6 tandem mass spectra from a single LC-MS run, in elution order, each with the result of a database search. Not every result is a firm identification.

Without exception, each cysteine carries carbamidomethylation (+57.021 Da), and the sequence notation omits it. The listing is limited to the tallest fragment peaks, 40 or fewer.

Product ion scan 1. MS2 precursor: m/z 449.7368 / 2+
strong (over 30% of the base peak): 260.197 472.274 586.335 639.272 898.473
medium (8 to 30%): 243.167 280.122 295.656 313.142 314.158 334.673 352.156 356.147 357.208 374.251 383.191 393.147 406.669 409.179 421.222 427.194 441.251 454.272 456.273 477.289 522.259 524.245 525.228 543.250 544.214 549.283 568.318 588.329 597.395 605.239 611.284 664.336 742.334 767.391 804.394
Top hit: GGS(-h2o)DKPDLK, probability 0.50; or GGSD(-h2o)KPDLK, probability 0.35
These differ only in where the modification sits.
Protein: Peptidyl-prolyl cis-trans isomerase (CCNA_01655, A0A0H3C7Y1)
Residues: 68-76
Annotated peaks, assuming the first: y2 at 260.197; y4 at 472.274; b7 at 639.272; b5-18 at 409.179; y7-17 at 767.391; y3-18 at 357.208; b5 at 427.194; b6 at 524.245; y8^2 at 421.222; y2-17 at 243.167; y4-18 at 454.272

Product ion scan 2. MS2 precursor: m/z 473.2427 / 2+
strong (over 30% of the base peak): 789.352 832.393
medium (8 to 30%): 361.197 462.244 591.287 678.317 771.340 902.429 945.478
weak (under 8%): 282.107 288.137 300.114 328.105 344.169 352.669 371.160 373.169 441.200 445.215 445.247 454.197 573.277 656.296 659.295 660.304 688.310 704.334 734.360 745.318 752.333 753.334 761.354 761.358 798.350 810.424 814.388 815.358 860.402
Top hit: IAT(-h2o)SETWR, probability 0.85
Mass error: -0.8 ppm
Bonds covered: 6 of 7
Protein: Single-stranded DNA-binding protein (ssb, Q9A894)
Residues: 34-41
Annotated peaks: y7 at 832.393; y3 at 462.244; y4 at 591.287; y5 at 678.317; precursor at 945.478; y2 at 361.197; y4-18 at 573.277; y6 at 761.358; y5-18 at 660.304; y7-18 at 814.388; y2-17 at 344.169; y3-17 at 445.215; y7-17 at 815.358

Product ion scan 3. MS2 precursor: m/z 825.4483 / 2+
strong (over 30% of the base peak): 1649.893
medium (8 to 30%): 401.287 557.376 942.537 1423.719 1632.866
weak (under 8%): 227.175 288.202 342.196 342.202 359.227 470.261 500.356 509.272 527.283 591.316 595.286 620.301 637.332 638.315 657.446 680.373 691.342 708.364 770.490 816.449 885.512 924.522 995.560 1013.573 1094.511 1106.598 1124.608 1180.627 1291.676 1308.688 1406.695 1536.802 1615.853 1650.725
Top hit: no confident match

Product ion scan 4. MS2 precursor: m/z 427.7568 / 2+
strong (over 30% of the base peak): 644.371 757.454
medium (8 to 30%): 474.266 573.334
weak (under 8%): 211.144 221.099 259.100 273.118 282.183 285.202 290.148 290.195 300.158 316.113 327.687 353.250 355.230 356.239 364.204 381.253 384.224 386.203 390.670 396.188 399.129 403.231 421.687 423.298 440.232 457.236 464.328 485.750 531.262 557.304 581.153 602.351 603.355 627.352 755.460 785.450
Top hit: PIAVAIDR, probability 0.99
Mass error: -3.6 ppm
Bonds covered: 6 of 7
Protein: Amino acid permease (CCNA_01242, A0A0H3C7N3)
Residues: 318-325
Annotated peaks: y6 at 644.371; y7 at 757.454; y4 at 474.266; y5 at 573.334; y4-17 at 457.236; b3 at 282.183; y6-17 at 627.352; y3 at 403.231; y2-17 at 273.118; y2 at 290.148; b2 at 211.144; y3-17 at 386.203; b4 at 381.253

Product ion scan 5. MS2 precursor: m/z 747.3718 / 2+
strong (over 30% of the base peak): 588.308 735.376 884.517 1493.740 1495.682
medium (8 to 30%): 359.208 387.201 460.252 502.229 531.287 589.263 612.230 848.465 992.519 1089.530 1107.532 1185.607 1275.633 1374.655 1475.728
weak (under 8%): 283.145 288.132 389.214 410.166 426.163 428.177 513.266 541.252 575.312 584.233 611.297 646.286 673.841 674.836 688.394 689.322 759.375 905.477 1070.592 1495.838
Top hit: FAS(-h2o)VDSGLFGAAVDR, probability 0.60; or FASVD(-h2o)SGLFGAAVDR, probability 0.30
These differ only in where the modification sits.
Protein: Ubiquinol oxidase subunit 2 (qoxA, A0A0H3C994)
Residues: 276-290
Annotated peaks, assuming the first: precursor at 1493.740; y7 at 735.376; y6 at 588.308; a4 at 359.208; y13 at 1275.633; y11 at 1107.532; b5 at 502.229; y11-18 at 1089.530; y10 at 992.519; y8 at 848.465; y4 at 460.252; y5 at 531.287; b6 at 589.263; b4 at 387.201; y9 at 905.477; y14^2 at 673.841; b3 at 288.132; b8 at 759.375; y3 at 389.214; b7 at 646.286

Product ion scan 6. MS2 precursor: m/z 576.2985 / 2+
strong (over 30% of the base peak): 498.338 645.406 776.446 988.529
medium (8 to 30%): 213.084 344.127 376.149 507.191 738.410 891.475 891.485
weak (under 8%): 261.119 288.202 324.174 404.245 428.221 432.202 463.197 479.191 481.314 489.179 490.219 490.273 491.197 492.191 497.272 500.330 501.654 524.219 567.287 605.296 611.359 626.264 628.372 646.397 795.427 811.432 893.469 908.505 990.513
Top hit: YPDMFPLIR, probability 0.99
Mass error: -1.8 ppm
Bonds covered: 6 of 8
Protein: DUF1993 domain-containing protein (CCNA_03769, A0A0H3CD32)
Residues: 47-55
Annotated peaks: y8 at 988.529; y4 at 498.338; y6 at 776.446; y5 at 645.406; y7 at 891.475; b3 at 376.149; int PDM at 344.127; int PD at 213.084; b4 at 507.191; int PDMF at 491.197; precursor-18^2 at 567.287; b2 at 261.119; y2 at 288.202; y5-17 at 628.372; a4 at 479.191; b4-18 at 489.179; y4-17 at 481.314

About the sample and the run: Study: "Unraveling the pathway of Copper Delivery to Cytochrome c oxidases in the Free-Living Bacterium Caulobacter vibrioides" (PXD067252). Derived from Caulobacter vibrioides NA1000. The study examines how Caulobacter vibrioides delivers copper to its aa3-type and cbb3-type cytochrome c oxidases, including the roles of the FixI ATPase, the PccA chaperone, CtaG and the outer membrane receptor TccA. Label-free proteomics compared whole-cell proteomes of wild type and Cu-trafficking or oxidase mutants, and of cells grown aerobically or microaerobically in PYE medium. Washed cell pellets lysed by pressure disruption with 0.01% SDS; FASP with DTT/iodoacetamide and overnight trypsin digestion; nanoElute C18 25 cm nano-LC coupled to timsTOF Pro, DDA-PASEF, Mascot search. The sample: strain: NA1000; material: whole cells. The proteins underwent trypsin digestion. Spectra were acquired on timsTOF Pro.